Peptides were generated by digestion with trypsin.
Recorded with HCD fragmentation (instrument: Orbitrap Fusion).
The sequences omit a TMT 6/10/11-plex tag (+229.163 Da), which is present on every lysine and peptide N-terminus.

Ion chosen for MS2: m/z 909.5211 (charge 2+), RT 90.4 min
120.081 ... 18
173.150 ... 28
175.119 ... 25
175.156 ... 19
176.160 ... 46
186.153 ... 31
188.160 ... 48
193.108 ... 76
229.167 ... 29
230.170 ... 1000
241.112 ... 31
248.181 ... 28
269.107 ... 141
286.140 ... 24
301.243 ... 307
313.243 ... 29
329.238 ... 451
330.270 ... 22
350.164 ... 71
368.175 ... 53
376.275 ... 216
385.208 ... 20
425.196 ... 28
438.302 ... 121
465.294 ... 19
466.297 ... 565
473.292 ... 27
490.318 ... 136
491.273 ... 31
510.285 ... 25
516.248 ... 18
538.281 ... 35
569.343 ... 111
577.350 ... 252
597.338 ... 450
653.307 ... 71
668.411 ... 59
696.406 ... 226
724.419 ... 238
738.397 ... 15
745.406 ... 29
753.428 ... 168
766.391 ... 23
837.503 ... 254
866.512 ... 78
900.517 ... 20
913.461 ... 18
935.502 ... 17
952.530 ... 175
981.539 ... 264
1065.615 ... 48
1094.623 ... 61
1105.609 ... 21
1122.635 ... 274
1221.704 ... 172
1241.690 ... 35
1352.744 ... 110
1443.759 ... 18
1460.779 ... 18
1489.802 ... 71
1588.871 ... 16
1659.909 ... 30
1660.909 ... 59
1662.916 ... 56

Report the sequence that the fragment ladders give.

With a charge of 2+, the precursor at m/z 909.5211 amounts to 1817.028 Da as a neutral molecule.

y series, read from the C-terminus, starting from water plus a proton (19.018):
y1 376.275: +357.257 = K(+229.16)
y2 490.318: +114.043 = N
y3 577.350: +87.032 = S
y4 724.419: +147.069 = F
y5 837.503: +113.084 = L/I
y6 952.530: +115.027 = D
y7 1065.615: +113.085 = L/I
y8 1122.635: +57.020 = G
y9 1221.704: +99.069 = V
y10 1352.744: +131.040 = M
y11 1489.802: +137.058 = H
Last y -> MH+ (whole peptide): 328.23 = V with the terminal +229.16

Stepping through the b ions from the N-terminus, beginning from a proton (1.007):
b1 329.238: +328.231 = V with the terminal +229.16
b2 466.297: +137.059 = H
b3 597.338: +131.041 = M
b4 696.406: +99.068 = V
b5 753.428: +57.022 = G
b6 866.512: +113.084 = L/I
b7 981.539: +115.027 = D
b8 1094.623: +113.084 = L/I
b9 1241.690: +147.067 = F
Beyond the last b ion, up to the whole peptide (MH+, less water): 558.33 = residues not identified by this step

The peptide in the match is VHMVGIDIFSNK, at 1817.028 Da by calculation. Caveat: nothing in these steps tells L from I.

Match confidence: high
Marked peaks: 376.275 = y1+, 490.318 = y2+, 577.350 = y3+, 724.419 = y4+, 837.503 = y5+, 952.530 = y6+, 1065.615 = y7+, 1122.635 = y8+, 1221.704 = y9+, 1352.744 = y10+, 1489.802 = y11+, 745.406 = y11++, 329.238 = b1+, 466.297 = b2+, 597.338 = b3+, 696.406 = b4+, 753.428 = b5+, 866.512 = b6+, 981.539 = b7+, 491.273 = b7++, 1094.623 = b8+, 1241.690 = b9+, 473.292 = y2-NH3+, 935.502 = y6-NH3+, 1105.609 = y8-NH3+, 301.243 = a1+, 438.302 = a2+, 569.343 = a3+, 668.411 = a4+, 900.517 = precursor-H2O++, 241.112 = int HM-CO, 269.107 = int HM, 286.140 = int GID, 368.175 = int HMV, 385.208 = int VGID, 425.196 = int HMVG, 120.081 = immonium F, 230.170 = intact tag